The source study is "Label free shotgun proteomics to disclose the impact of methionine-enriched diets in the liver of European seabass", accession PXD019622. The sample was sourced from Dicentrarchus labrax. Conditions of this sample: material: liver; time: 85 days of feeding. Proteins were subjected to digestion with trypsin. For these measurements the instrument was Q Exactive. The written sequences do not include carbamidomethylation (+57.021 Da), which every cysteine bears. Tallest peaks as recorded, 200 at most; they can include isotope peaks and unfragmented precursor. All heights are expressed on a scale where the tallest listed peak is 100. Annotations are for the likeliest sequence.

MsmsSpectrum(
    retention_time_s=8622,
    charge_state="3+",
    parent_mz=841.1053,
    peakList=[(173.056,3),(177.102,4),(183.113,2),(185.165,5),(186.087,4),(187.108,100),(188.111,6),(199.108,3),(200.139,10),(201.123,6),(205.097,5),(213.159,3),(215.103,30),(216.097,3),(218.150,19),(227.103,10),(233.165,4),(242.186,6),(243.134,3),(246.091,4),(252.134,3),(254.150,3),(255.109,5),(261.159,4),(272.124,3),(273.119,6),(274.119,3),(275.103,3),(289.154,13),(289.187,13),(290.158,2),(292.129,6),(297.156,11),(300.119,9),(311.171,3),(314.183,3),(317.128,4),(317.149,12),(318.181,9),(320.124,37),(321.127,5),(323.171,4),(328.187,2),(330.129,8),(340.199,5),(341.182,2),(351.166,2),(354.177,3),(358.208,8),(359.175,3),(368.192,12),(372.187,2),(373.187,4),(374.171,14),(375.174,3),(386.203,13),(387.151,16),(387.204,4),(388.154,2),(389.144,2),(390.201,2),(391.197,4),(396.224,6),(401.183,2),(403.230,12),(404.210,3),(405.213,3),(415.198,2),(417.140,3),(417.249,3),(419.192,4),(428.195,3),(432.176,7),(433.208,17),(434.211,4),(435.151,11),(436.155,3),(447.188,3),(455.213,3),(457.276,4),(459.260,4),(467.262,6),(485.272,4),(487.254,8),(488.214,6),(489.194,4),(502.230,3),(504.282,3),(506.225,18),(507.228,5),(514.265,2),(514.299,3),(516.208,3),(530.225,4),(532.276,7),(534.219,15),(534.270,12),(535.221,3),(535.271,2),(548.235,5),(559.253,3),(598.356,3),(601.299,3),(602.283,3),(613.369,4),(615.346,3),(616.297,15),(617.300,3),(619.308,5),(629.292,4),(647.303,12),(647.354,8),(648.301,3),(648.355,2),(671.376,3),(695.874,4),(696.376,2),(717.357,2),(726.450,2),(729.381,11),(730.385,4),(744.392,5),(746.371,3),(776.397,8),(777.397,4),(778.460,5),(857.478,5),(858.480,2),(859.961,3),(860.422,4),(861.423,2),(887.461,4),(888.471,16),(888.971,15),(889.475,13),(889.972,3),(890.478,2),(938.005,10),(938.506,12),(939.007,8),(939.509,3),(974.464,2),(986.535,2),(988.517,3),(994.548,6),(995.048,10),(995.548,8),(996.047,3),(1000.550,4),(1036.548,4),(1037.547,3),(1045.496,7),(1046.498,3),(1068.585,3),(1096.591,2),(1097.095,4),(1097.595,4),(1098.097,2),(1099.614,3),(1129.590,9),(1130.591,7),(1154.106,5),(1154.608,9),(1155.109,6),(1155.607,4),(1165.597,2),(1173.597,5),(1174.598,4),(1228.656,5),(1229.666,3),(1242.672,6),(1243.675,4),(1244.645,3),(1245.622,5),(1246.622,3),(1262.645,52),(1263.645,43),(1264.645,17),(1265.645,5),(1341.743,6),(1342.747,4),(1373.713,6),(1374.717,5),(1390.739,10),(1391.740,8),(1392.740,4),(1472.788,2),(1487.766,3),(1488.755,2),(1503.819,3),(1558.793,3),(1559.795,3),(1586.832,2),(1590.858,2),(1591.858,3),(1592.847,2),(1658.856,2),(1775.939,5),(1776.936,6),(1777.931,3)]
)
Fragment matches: int. DG 173.056 | int. GF-CO 177.102 | int. LV-CO 185.165 | int. NA 186.087 | a2 187.108 | a2 M+1 188.111 | int. PE-CO 199.108 | y2-H2O 200.139 | y2-NH3 201.123 | int. GF 205.097 | int. LV 213.159 | b2 215.103 | int. GAS 216.097 | y2 218.150 | int. PE 227.103 | int. FL-CO 233.165 | int. LK 242.186 | int. IE 243.134 | int. MN 246.091 | int. FL 261.159 | int. VDG 272.124 | int. GGAS 273.119 | y3 289.187 | int. NAK 314.183 | int. MNA 317.128 | int. GFL 318.181 | int. DGF 320.124 | int. DGF M+1 321.127 | b3 330.129 | int. IMN 359.175 | int. PEF 374.171 | int. PEF M+1 375.174 | y4-NH3 386.203 | b4 387.151 | y4-NH3 M+1 387.204 | b4 M+1 388.154 | int. EFI 390.201 | y4 403.230 | int. GFLV 417.249 | int. VDGF 419.192 | int. DGFL 433.208 | int. DGFL M+1 434.211 | int. PEFI 487.254 | int. EIMN 488.214 | a5 506.225 | a5 M+1 507.228 | b5-H2O 516.208 | b5 534.219 | y5 534.270 | b5 M+1 535.221 | y5 M+1 535.271 | int. PEFIE 616.297 | int. PEFIE M+1 617.300 | a6 619.308 | b6-H2O 629.292 | b6 647.303 | y6 647.354 | b6 M+1 648.301 | y6 M+1 648.355 | y12²⁺ 695.874 | y12²⁺ M+1 696.376 | int. PEFIEI 729.381 | int. PEFIEI M+1 730.385 | b7 746.371 | y7 776.397 | y7 M+1 777.397 | y16²⁺ 859.961 | b9 860.422 | b9 M+1 861.423 | y17²⁺ 888.471 | y17²⁺ M+1 888.971 | y17²⁺ M+2 889.475 | y17²⁺ M+3 889.972 | y18²⁺ 938.005 | y18²⁺ M+1 938.506 | y18²⁺ M+2 939.007 | y18²⁺ M+3 939.509 | y19²⁺ 994.548 | y19²⁺ M+1 995.048 | y19²⁺ M+2 995.548 | y19²⁺ M+3 996.047 | y9 1036.548 | y9 M+1 1037.547 | y21²⁺ 1096.591 | y21²⁺ M+1 1097.095 | y21²⁺ M+2 1097.595 | y21²⁺ M+3 1098.097 | y22²⁺ 1154.106 | y22²⁺ M+1 1154.608 | y22²⁺ M+2 1155.109 | y22²⁺ M+3 1155.607 | y10 1165.597 | y11-H2O 1244.645 | y11-NH3 1245.622 | y11-NH3 M+1 1246.622 | y11 1262.645 | y11 M+1 1263.645 | y11 M+2 1264.645 | y11 M+3 1265.645 | y12-NH3 1373.713 | y12-NH3 M+1 1374.717 | y12 1390.739 | y12 M+1 1391.740 | y12 M+2 1392.740 | y13 1503.819 | y14 1590.858 | y14 M+1 1591.858 | y14 M+2 1592.847 | y17 1775.939 | y17 M+1 1776.936 | y17 M+2 1777.931
Candidate peptides:
1. DVDGFLVGGASLKPEFIEIMNAKA, 0.99
Mods: none; Formula: C114H181N27O35S; Intensity explained: 71%; Bonds covered: 20 of 23; Source protein: Triosephosphate isomerase (tpi1b, A0A8P4KHR7); Taxon: Dicentrarchus labrax; Measured neutral mass: 2520.294 Da